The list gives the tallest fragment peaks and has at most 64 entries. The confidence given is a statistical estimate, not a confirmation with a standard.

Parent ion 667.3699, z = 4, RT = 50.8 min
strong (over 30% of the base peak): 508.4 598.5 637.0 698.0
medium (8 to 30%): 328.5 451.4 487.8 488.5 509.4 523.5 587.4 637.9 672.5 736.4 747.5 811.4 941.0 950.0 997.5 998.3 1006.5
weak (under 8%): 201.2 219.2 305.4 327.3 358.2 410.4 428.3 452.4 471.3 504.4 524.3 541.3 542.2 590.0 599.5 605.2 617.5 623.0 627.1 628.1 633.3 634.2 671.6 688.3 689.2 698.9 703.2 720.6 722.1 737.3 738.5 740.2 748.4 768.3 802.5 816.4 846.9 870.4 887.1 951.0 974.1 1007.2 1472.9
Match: [Acetyl]-ADEIAK[iTRAQ8plex]AQVAQPGGDTIFGK[iTRAQ8plex]
Reliability: near certain
Modifications: acetylation on the N-terminus, an iTRAQ 8-plex tag on K6 and an iTRAQ 8-plex tag on K20
Elemental formula: C104[13C]14H192N30[15N]2O37
Monoisotopic mass: 2665.4537 Da
Explained intensity: 71%
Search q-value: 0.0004
From protein: Adenosine 5'-monophosphoramidase HINT1 (Hint1, P62959)
Stretches of unproven order: A1-E3, P12-T16
Annotation: 201.2 [a2], 328.5 [y3^2], 358.2 [b3], 451.4 [y1], 452.4 [y1 iso1], 471.3 [b4], 487.8 [b6^2], 508.4 [y2], 509.4 [y2 iso1], 523.5 [b7^2], 542.2 [b5], 587.4 [b8^2], 598.5 [y9^2], 637.0 [b9^2], 672.5 [b10^2], 698.0 [y11^2], 736.4 [b11^2], 747.5 [y12^2], 811.4 [y13^2], 941.0 [b16-H2O^2], 950.0 [b16^2], 997.5 [b17-H2O^2], 1006.5 [b17^2]

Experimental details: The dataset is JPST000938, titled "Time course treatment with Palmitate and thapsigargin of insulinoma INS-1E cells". Source organism: Rattus rattus. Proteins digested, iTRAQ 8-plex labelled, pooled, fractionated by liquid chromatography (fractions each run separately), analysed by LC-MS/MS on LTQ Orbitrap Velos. Peptides were produced with trypsin as the protease. Fragmentation: CID; instrument: LTQ Orbitrap Velos. Low-resolution MS/MS; allow 0.5 m/z on fragment masses.